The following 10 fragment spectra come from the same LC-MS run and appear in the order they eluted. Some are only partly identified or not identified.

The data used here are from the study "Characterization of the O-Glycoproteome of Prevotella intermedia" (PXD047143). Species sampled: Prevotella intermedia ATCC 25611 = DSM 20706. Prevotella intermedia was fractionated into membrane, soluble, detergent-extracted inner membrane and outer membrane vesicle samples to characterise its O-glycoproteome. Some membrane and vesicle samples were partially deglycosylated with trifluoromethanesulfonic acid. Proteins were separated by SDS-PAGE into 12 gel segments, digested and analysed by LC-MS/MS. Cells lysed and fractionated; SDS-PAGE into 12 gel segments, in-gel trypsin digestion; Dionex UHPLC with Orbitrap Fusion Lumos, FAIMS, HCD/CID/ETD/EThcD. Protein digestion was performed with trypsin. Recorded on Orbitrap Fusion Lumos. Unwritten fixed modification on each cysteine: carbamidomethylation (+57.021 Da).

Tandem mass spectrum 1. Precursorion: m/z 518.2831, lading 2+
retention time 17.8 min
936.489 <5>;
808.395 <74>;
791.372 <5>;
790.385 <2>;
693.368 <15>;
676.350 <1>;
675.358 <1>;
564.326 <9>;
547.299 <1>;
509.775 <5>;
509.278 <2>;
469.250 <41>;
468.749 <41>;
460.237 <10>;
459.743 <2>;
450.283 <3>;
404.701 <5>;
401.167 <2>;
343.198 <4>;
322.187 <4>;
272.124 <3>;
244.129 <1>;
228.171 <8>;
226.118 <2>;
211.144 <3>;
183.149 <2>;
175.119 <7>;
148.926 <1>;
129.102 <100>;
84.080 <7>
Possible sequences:
#1 VKDENKFR 0.99
Elemental formula: C45H74N14O14 | Monoisotopic mass: 1034.5509 Da | Mass error: +0.7 ppm | Intensity explained: 69% | Bond coverage: 7 of 7 | Measured neutral mass: 1034.552 Da | Residues the ladder does not order: none
Annotation:
936.489 <5> (y7);
808.395 <74> (y6);
791.372 <5> (y6-NH3);
790.385 <2> (y6-H2O);
693.368 <15> (y5);
676.350 <1> (unassigned);
675.358 <1> (y5-H2O);
564.326 <9> (y4);
547.299 <1> (y4-NH3);
509.775 <5> (unassigned);
509.278 <2> (parent-H2O(2+));
469.250 <41> (y7(2+) 13C);
468.749 <41> (y7(2+));
460.237 <10> (y7-NH3(2+));
459.743 <2> (y7-H2O(2+));
450.283 <3> (y3);
404.701 <5> (y6(2+));
401.167 <2> (unassigned);
343.198 <4> (b3);
322.187 <4> (y2);
272.124 <3> (unassigned);
244.129 <1> (internal KD);
228.171 <8> (b2);
226.118 <2> (unassigned);
211.144 <3> (b2-NH3);
183.149 <2> (unassigned);
175.119 <7> (y1);
148.926 <1> (unassigned);
129.102 <100> (unassigned);
84.080 <7> (imm(K-NH3))

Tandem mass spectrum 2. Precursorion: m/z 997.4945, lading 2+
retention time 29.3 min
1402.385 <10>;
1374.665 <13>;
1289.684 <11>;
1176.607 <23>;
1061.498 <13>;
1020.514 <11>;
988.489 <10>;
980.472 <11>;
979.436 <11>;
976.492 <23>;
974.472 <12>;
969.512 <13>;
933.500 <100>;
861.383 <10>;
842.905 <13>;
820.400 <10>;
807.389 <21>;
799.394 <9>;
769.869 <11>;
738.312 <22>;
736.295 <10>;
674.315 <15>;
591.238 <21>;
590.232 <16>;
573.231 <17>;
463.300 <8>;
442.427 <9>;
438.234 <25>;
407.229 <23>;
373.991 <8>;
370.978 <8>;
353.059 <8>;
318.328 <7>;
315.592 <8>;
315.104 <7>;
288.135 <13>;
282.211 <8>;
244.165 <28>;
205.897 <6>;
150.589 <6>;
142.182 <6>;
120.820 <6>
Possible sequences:
#1 RTGCDSLAISIGTSHGAYK 0.90
Elemental formula: C83H136N26O29S | Monoisotopic mass: 1992.9687 Da | Mass error: +2.9 ppm | Intensity explained: 25% | Bond coverage: 8 of 18 | Species: Prevotella intermedia | Measured neutral mass: 1992.974 Da | Residues the ladder does not order: R1-D5, S6-A8, G12-H15, Y18-K19
Annotation:
1402.385 <10> (unassigned);
1374.665 <13> (unassigned);
1289.684 <11> (unassigned);
1176.607 <23> (unassigned);
1061.498 <13> (b10);
1020.514 <11> (y10);
988.489 <10> (parent-H2O(2+));
980.472 <11> (unassigned);
979.436 <11> (unassigned);
976.492 <23> (unassigned);
974.472 <12> (b9);
969.512 <13> (unassigned);
933.500 <100> (unassigned);
861.383 <10> (b8);
842.905 <13> (b17(2+));
820.400 <10> (y8);
807.389 <21> (b16(2+));
799.394 <9> (unassigned);
769.869 <11> (b15-H2O(2+));
738.312 <22> (unassigned);
736.295 <10> (unassigned);
674.315 <15> (unassigned);
591.238 <21> (unassigned);
590.232 <16> (b5);
573.231 <17> (unassigned);
463.300 <8> (unassigned);
442.427 <9> (unassigned);
438.234 <25> (y4);
407.229 <23> (unassigned);
373.991 <8> (unassigned);
370.978 <8> (unassigned);
353.059 <8> (unassigned);
318.328 <7> (unassigned);
315.592 <8> (unassigned);
315.104 <7> (unassigned);
288.135 <13> (unassigned);
282.211 <8> (unassigned);
244.165 <28> (unassigned);
205.897 <6> (unassigned);
150.589 <6> (unassigned);
142.182 <6> (unassigned);
120.820 <6> (unassigned)

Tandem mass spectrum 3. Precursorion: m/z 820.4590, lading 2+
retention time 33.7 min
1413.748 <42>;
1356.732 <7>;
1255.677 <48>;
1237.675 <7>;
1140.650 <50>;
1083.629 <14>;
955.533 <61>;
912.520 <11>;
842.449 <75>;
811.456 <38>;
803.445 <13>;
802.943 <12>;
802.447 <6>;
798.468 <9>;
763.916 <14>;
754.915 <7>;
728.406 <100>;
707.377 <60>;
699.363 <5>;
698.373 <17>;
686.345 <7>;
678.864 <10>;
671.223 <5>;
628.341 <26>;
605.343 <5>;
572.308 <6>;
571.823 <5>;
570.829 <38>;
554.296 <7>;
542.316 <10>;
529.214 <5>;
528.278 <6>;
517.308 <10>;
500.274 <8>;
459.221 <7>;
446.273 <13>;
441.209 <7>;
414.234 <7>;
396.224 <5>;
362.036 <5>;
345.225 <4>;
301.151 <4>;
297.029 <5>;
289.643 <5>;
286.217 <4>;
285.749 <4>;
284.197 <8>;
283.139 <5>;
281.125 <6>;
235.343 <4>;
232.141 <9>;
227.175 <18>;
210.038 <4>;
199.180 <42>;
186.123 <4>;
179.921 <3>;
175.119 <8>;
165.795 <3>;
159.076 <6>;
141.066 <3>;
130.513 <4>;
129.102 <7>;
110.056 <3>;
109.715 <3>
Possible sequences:
#1 LIGTDGKLNPNATLGR 0.99
Elemental formula: C70H122N22O23 | Monoisotopic mass: 1638.9053 Da | Mass error: -1.1 ppm | Intensity explained: 84% | Bond coverage: 14 of 15 | Measured neutral mass: 1638.903 Da | Residues the ladder does not order: P10-N11
Annotation:
1413.748 <42> (y14);
1356.732 <7> (y13);
1255.677 <48> (y12);
1237.675 <7> (y12-H2O);
1140.650 <50> (y11);
1083.629 <14> (y10);
955.533 <61> (y9);
912.520 <11> (b9);
842.449 <75> (y8);
811.456 <38> (parent-H2O(2+));
803.445 <13> (unassigned);
802.943 <12> (unassigned);
802.447 <6> (unassigned);
798.468 <9> (b8);
763.916 <14> (y15(2+));
754.915 <7> (y15-H2O(2+));
728.406 <100> (y7);
707.377 <60> (y14(2+));
699.363 <5> (unassigned);
698.373 <17> (y14-H2O(2+));
686.345 <7> (unassigned);
678.864 <10> (y13(2+));
671.223 <5> (unassigned);
628.341 <26> (y12(2+));
605.343 <5> (unassigned);
572.308 <6> (unassigned);
571.823 <5> (unassigned);
570.829 <38> (y11(2+));
554.296 <7> (internal PNATLG);
542.316 <10> (y10(2+));
529.214 <5> (unassigned);
528.278 <6> (unassigned);
517.308 <10> (y5);
500.274 <8> (b5);
459.221 <7> (unassigned);
446.273 <13> (y4);
441.209 <7> (unassigned);
414.234 <7> (internal DGKL);
396.224 <5> (unassigned);
362.036 <5> (unassigned);
345.225 <4> (y3);
301.151 <4> (internal DGK);
297.029 <5> (unassigned);
289.643 <5> (unassigned);
286.217 <4> (unassigned);
285.749 <4> (unassigned);
284.197 <8> (b3);
283.139 <5> (internal PNA);
281.125 <6> (unassigned);
235.343 <4> (unassigned);
232.141 <9> (y2);
227.175 <18> (b2);
210.038 <4> (unassigned);
199.180 <42> (a2);
186.123 <4> (internal GK);
179.921 <3> (unassigned);
175.119 <8> (y1);
165.795 <3> (unassigned);
159.076 <6> (internal GT);
141.066 <3> (internal GT-H2O);
130.513 <4> (unassigned);
129.102 <7> (unassigned);
110.056 <3> (unassigned);
109.715 <3> (unassigned)

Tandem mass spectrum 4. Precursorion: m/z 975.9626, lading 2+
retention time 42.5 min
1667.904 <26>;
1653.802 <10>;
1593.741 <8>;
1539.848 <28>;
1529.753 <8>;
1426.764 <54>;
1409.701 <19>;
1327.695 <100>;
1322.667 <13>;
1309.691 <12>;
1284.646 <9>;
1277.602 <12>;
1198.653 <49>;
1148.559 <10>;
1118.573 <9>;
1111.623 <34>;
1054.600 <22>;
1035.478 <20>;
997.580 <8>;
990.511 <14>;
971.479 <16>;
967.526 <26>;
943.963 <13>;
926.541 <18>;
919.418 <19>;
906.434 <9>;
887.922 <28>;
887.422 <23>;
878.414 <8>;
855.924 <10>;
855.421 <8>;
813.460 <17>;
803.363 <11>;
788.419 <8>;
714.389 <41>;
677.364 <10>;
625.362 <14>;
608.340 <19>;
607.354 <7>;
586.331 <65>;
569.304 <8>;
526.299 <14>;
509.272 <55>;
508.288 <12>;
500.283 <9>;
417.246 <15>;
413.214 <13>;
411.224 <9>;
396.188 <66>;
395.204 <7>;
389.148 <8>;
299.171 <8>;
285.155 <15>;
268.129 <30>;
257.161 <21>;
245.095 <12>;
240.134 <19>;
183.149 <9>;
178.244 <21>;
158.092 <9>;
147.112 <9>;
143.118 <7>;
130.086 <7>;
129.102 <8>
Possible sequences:
#1 IPM[Oxidation]GSTAEIENDIM[Oxidation]GNVK 0.90
Elemental formula: C80H135N21O31S2 | Monoisotopic mass: 1949.9074 Da | Mass error: +1.6 ppm | Intensity explained: 20% | Bond coverage: 9 of 17 | Measured neutral mass: 1949.911 Da | Residues the ladder does not order: P2-M3, G4-A7, N11-D12, I13-M14, G15-V17
Annotation:
1667.904 <26> (unassigned);
1653.802 <10> (unassigned);
1593.741 <8> (y15);
1539.848 <28> (unassigned);
1529.753 <8> (unassigned);
1426.764 <54> (unassigned);
1409.701 <19> (unassigned);
1327.695 <100> (unassigned);
1322.667 <13> (unassigned);
1309.691 <12> (unassigned);
1284.646 <9> (y12-CH4SO);
1277.602 <12> (y11);
1198.653 <49> (unassigned);
1148.559 <10> (y10);
1118.573 <9> (unassigned);
1111.623 <34> (unassigned);
1054.600 <22> (unassigned);
1035.478 <20> (y9);
997.580 <8> (unassigned);
990.511 <14> (unassigned);
971.479 <16> (y9-CH4SO);
967.526 <26> (unassigned);
943.963 <13> (parent-CH4SO(2+));
926.541 <18> (unassigned);
919.418 <19> (y17(2+));
906.434 <9> (y8);
887.922 <28> (y17-CH4SO(2+) 13C);
887.422 <23> (y17-CH4SO(2+));
878.414 <8> (unassigned);
855.924 <10> (unassigned);
855.421 <8> (unassigned);
813.460 <17> (unassigned);
803.363 <11> (b8);
788.419 <8> (unassigned);
714.389 <41> (unassigned);
677.364 <10> (y6);
625.362 <14> (unassigned);
608.340 <19> (unassigned);
607.354 <7> (unassigned);
586.331 <65> (unassigned);
569.304 <8> (unassigned);
526.299 <14> (unassigned);
509.272 <55> (unassigned);
508.288 <12> (unassigned);
500.283 <9> (y5-CH4SO);
417.246 <15> (y4);
413.214 <13> (unassigned);
411.224 <9> (unassigned);
396.188 <66> (unassigned);
395.204 <7> (unassigned);
389.148 <8> (unassigned);
299.171 <8> (unassigned);
285.155 <15> (unassigned);
268.129 <30> (unassigned);
257.161 <21> (unassigned);
245.095 <12> (unassigned);
240.134 <19> (unassigned);
183.149 <9> (a2);
178.244 <21> (unassigned);
158.092 <9> (unassigned);
147.112 <9> (y1);
143.118 <7> (unassigned);
130.086 <7> (y1-NH3);
129.102 <8> (y1-H2O)

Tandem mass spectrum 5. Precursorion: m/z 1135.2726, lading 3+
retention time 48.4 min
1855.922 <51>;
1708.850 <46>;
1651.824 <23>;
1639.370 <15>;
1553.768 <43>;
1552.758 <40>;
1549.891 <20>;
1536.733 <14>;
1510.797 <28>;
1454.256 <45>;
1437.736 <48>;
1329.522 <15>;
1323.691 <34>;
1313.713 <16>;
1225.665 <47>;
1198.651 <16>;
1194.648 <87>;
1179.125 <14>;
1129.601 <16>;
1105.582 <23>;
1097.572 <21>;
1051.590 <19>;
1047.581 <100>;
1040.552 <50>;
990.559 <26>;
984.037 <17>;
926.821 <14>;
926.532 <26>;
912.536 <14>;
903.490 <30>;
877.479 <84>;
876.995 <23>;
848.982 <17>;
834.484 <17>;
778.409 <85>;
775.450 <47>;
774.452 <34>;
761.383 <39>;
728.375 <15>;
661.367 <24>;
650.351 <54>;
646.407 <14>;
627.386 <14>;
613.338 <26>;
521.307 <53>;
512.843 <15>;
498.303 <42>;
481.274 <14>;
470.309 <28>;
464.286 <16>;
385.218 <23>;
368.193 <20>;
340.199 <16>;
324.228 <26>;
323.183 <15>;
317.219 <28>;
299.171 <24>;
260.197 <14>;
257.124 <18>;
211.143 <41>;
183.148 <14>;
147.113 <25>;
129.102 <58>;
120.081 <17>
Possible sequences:
#1 KANAIYLEHGKPLIFGVDNEFGLVQEGFGLK 0.99
Elemental formula: C159H243N39O44 | Monoisotopic mass: 3402.7976 Da | Mass error: -0.5 ppm | Intensity explained: 83% | Bond coverage: 25 of 30 | Measured neutral mass: 3402.796 Da | Residues the ladder does not order: K1-A4, P12-I14
Annotation:
1855.922 <51> (y17);
1708.850 <46> (y16);
1651.824 <23> (y15);
1639.370 <15> (unassigned);
1553.768 <43> (y14 13C);
1552.758 <40> (y14);
1549.891 <20> (unassigned);
1536.733 <14> (unassigned);
1510.797 <28> (unassigned);
1454.256 <45> (unassigned);
1437.736 <48> (y13);
1329.522 <15> (unassigned);
1323.691 <34> (y12);
1313.713 <16> (b24(2+));
1225.665 <47> (b11);
1198.651 <16> (unassigned);
1194.648 <87> (y11);
1179.125 <14> (b21(2+));
1129.601 <16> (parent-NH3(3+));
1105.582 <23> (b20(2+));
1097.572 <21> (b10);
1051.590 <19> (unassigned);
1047.581 <100> (y10);
1040.552 <50> (b9);
990.559 <26> (y9);
984.037 <17> (b18(2+));
926.821 <14> (unassigned);
926.532 <26> (b17(2+));
912.536 <14> (unassigned);
903.490 <30> (b8);
877.479 <84> (y8);
876.995 <23> (b16(2+));
848.982 <17> (unassigned);
834.484 <17> (unassigned);
778.409 <85> (y7);
775.450 <47> (unassigned);
774.452 <34> (b7);
761.383 <39> (y7-NH3);
728.375 <15> (unassigned);
661.367 <24> (b6);
650.351 <54> (y6);
646.407 <14> (unassigned);
627.386 <14> (internal PLIFGV);
613.338 <26> (b11(2+));
521.307 <53> (y5);
512.843 <15> (unassigned);
498.303 <42> (b5);
481.274 <14> (b5-NH3);
470.309 <28> (a5);
464.286 <16> (y4);
385.218 <23> (b4);
368.193 <20> (b4-NH3);
340.199 <16> (unassigned);
324.228 <26> (internal PLI);
323.183 <15> (internal HGK);
317.219 <28> (y3);
299.171 <24> (internal NAI);
260.197 <14> (y2);
257.124 <18> (internal ANA);
211.143 <41> (internal PL);
183.148 <14> (internal PL-CO);
147.113 <25> (y1);
129.102 <58> (y1-H2O);
120.081 <17> (imm(F))

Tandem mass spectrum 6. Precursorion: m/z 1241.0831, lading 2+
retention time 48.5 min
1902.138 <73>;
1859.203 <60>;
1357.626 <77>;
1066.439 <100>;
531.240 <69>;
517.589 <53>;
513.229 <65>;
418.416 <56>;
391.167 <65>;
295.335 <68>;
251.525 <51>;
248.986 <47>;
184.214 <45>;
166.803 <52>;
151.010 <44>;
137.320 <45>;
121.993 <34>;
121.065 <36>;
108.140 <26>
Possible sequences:
#1 GSDIGTIIGM[Oxidation]VGGAAVGSAM[Oxidation]DANEQK 0.60
Measured neutral mass: 2480.152 Da
Annotation:
1902.138 <73> (unassigned);
1859.203 <60> (unassigned);
1357.626 <77> (y15-CH4SO);
1066.439 <100> (y10);
531.240 <69> (b6);
517.589 <53> (unassigned);
513.229 <65> (b6-H2O);
418.416 <56> (unassigned);
391.167 <65> (unassigned);
295.335 <68> (unassigned);
251.525 <51> (unassigned);
248.986 <47> (unassigned);
184.214 <45> (unassigned);
166.803 <52> (unassigned);
151.010 <44> (unassigned);
137.320 <45> (unassigned);
121.993 <34> (unassigned);
121.065 <36> (unassigned);
108.140 <26> (unassigned)

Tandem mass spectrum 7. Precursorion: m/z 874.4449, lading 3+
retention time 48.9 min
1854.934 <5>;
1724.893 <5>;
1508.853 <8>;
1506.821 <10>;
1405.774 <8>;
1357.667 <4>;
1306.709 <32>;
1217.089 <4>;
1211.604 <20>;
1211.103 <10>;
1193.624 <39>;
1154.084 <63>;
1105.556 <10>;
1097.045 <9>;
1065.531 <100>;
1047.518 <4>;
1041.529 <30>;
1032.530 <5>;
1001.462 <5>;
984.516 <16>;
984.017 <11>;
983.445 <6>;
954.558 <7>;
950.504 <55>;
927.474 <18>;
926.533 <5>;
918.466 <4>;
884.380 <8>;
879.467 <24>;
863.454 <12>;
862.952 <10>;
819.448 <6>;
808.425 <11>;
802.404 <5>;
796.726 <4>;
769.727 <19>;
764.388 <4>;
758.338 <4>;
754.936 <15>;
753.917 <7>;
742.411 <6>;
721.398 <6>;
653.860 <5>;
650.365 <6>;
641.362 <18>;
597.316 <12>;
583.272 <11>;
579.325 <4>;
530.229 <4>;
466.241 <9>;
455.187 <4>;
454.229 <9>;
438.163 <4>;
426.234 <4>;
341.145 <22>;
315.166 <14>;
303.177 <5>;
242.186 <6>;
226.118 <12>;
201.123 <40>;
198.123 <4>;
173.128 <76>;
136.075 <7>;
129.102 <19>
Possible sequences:
#1 SINPQDIESMTVLKDAASAALYGAR 0.99
Elemental formula: C112H185N31O39S | Monoisotopic mass: 2620.3167 Da | Mass error: -1.4 ppm | Intensity explained: 84% | Bond coverage: 20 of 24 | Measured neutral mass: 2620.313 Da | Residues the ladder does not order: S1-I2, S9-M10, G23-R25
Annotation:
1854.934 <5> (unassigned);
1724.893 <5> (y17);
1508.853 <8> (unassigned);
1506.821 <10> (y15);
1405.774 <8> (y14);
1357.667 <4> (unassigned);
1306.709 <32> (y13);
1217.089 <4> (unassigned);
1211.604 <20> (y23(2+) 13C);
1211.103 <10> (y23(2+));
1193.624 <39> (y12);
1154.084 <63> (y22(2+));
1105.556 <10> (y21(2+));
1097.045 <9> (y21-NH3(2+));
1065.531 <100> (y11);
1047.518 <4> (y11-H2O);
1041.529 <30> (y20(2+));
1032.530 <5> (y20-H2O(2+));
1001.462 <5> (unassigned);
984.516 <16> (y19(2+) 13C);
984.017 <11> (y19(2+));
983.445 <6> (unassigned);
954.558 <7> (unassigned);
950.504 <55> (y10);
927.474 <18> (y18(2+));
926.533 <5> (unassigned);
918.466 <4> (y18-H2O(2+));
884.380 <8> (unassigned);
879.467 <24> (y9);
863.454 <12> (y17(2+) 13C);
862.952 <10> (y17(2+));
819.448 <6> (unassigned);
808.425 <11> (y8);
802.404 <5> (unassigned);
796.726 <4> (unassigned);
769.727 <19> (y22(3+));
764.388 <4> (unassigned);
758.338 <4> (unassigned);
754.936 <15> (unassigned);
753.917 <7> (y15(2+));
742.411 <6> (unassigned);
721.398 <6> (y7);
653.860 <5> (y13(2+));
650.365 <6> (y6);
641.362 <18> (unassigned);
597.316 <12> (y12(2+));
583.272 <11> (internal PQDIE);
579.325 <4> (y5);
530.229 <4> (unassigned);
466.241 <9> (y4);
455.187 <4> (internal NPQD);
454.229 <9> (internal PQDI);
438.163 <4> (unassigned);
426.234 <4> (unassigned);
341.145 <22> (internal PQD);
315.166 <14> (b3);
303.177 <5> (y3);
242.186 <6> (internal LK);
226.118 <12> (internal PQ);
201.123 <40> (b2);
198.123 <4> (internal PQ-CO);
173.128 <76> (a2);
136.075 <7> (imm(Y));
129.102 <19> (unassigned)

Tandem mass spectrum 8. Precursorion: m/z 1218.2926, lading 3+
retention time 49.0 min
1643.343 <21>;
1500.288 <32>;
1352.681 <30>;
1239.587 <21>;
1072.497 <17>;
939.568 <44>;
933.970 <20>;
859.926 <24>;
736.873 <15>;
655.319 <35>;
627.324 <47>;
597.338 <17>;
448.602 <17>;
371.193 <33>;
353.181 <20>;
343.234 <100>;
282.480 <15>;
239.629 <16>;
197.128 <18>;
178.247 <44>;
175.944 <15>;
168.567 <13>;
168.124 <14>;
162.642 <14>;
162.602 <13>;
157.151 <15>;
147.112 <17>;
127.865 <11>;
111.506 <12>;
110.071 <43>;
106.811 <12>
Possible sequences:
#1 EIQFHPTTDAVLHIDFYEVNESKPIVMGVPVK 0.60
Measured neutral mass: 3651.856 Da
Annotation:
1643.343 <21> (unassigned);
1500.288 <32> (unassigned);
1352.681 <30> (b12);
1239.587 <21> (b11);
1072.497 <17> (unassigned);
939.568 <44> (y9);
933.970 <20> (unassigned);
859.926 <24> (unassigned);
736.873 <15> (unassigned);
655.319 <35> (b5);
627.324 <47> (a5);
597.338 <17> (internal PIVMGV);
448.602 <17> (unassigned);
371.193 <33> (b3);
353.181 <20> (b3-H2O);
343.234 <100> (y3);
282.480 <15> (unassigned);
239.629 <16> (unassigned);
197.128 <18> (internal VP);
178.247 <44> (unassigned);
175.944 <15> (unassigned);
168.567 <13> (unassigned);
168.124 <14> (unassigned);
162.642 <14> (unassigned);
162.602 <13> (unassigned);
157.151 <15> (unassigned);
147.112 <17> (y1);
127.865 <11> (unassigned);
111.506 <12> (unassigned);
110.071 <43> (imm(H));
106.811 <12> (unassigned)

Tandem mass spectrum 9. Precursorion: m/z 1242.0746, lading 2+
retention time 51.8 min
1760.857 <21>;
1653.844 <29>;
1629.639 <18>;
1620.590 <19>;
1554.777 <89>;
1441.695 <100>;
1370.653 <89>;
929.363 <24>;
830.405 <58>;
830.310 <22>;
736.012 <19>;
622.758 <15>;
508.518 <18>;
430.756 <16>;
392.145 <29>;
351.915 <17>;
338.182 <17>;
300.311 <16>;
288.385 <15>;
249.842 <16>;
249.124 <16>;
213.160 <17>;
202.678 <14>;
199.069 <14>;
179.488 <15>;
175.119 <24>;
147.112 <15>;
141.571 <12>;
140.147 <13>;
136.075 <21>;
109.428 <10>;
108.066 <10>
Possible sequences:
#1 FEDYQM[Oxidation]VIAGAPSIDITYYDR 0.90
Elemental formula: C112H163N25O37S | Monoisotopic mass: 2482.1362 Da | Mass error: -0.6 ppm | Intensity explained: 63% | Bond coverage: 7 of 20 | Species: Prevotella intermedia | Measured neutral mass: 2482.135 Da | Residues the ladder does not order: F1-D3, Y4-M6, G10-D15, I16-D20
Annotation:
1760.857 <21> (unassigned);
1653.844 <29> (y15);
1629.639 <18> (unassigned);
1620.590 <19> (unassigned);
1554.777 <89> (y14);
1441.695 <100> (y13);
1370.653 <89> (y12);
929.363 <24> (b7);
830.405 <58> (y6);
830.310 <22> (b6);
736.012 <19> (unassigned);
622.758 <15> (unassigned);
508.518 <18> (unassigned);
430.756 <16> (unassigned);
392.145 <29> (b3);
351.915 <17> (unassigned);
338.182 <17> (unassigned);
300.311 <16> (unassigned);
288.385 <15> (unassigned);
249.842 <16> (unassigned);
249.124 <16> (a2);
213.160 <17> (internal VI);
202.678 <14> (unassigned);
199.069 <14> (unassigned);
179.488 <15> (unassigned);
175.119 <24> (y1);
147.112 <15> (unassigned);
141.571 <12> (unassigned);
140.147 <13> (unassigned);
136.075 <21> (imm(Y));
109.428 <10> (unassigned);
108.066 <10> (unassigned)

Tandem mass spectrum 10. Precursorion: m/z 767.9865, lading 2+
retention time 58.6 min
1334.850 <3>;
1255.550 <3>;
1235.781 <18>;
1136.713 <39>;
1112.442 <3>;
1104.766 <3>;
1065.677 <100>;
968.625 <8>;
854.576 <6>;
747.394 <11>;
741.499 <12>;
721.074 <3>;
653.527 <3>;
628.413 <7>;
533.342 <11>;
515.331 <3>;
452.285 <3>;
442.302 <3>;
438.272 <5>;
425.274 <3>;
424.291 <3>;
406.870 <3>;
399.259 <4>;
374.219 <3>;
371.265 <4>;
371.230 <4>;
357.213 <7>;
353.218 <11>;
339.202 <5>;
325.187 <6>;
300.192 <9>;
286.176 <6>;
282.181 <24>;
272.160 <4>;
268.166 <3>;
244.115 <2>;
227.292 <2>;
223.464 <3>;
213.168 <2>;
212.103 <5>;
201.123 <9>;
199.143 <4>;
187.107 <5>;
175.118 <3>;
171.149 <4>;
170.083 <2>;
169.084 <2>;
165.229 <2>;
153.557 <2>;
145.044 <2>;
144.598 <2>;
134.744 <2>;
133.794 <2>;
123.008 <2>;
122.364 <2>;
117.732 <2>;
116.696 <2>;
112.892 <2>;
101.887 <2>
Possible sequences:
#1 LSVVAPNIILNIIR 0.99
Elemental formula: C71H127N19O18 | Monoisotopic mass: 1533.9606 Da | Mass error: -1.4 ppm | Intensity explained: 76% | Bond coverage: 10 of 13 | Species: Prevotella intermedia | Measured neutral mass: 1533.958 Da | Residues the ladder does not order: L1-S2, N11-I13
Annotation:
1334.850 <3> (y12);
1255.550 <3> (unassigned);
1235.781 <18> (y11);
1136.713 <39> (y10);
1112.442 <3> (unassigned);
1104.766 <3> (unassigned);
1065.677 <100> (y9);
968.625 <8> (y8);
854.576 <6> (y7);
747.394 <11> (unassigned);
741.499 <12> (y6);
721.074 <3> (unassigned);
653.527 <3> (unassigned);
628.413 <7> (y5);
533.342 <11> (y9(2+));
515.331 <3> (y4);
452.285 <3> (b5-H2O);
442.302 <3> (unassigned);
438.272 <5> (internal PNII);
425.274 <3> (unassigned);
424.291 <3> (unassigned);
406.870 <3> (unassigned);
399.259 <4> (b4);
374.219 <3> (unassigned);
371.265 <4> (a4);
371.230 <4> (unassigned);
357.213 <7> (internal SVVA);
353.218 <11> (unassigned);
339.202 <5> (unassigned);
325.187 <6> (internal PNI);
300.192 <9> (b3);
286.176 <6> (internal SVV);
282.181 <24> (b3-H2O);
272.160 <4> (unassigned);
268.166 <3> (internal VAP);
244.115 <2> (unassigned);
227.292 <2> (unassigned);
223.464 <3> (unassigned);
213.168 <2> (unassigned);
212.103 <5> (internal PN);
201.123 <9> (b2);
199.143 <4> (internal VV);
187.107 <5> (internal SV);
175.118 <3> (y1);
171.149 <4> (internal VV-CO);
170.083 <2> (unassigned);
169.084 <2> (unassigned);
165.229 <2> (unassigned);
153.557 <2> (unassigned);
145.044 <2> (unassigned);
144.598 <2> (unassigned);
134.744 <2> (unassigned);
133.794 <2> (unassigned);
123.008 <2> (unassigned);
122.364 <2> (unassigned);
117.732 <2> (unassigned);
116.696 <2> (unassigned);
112.892 <2> (unassigned);
101.887 <2> (unassigned)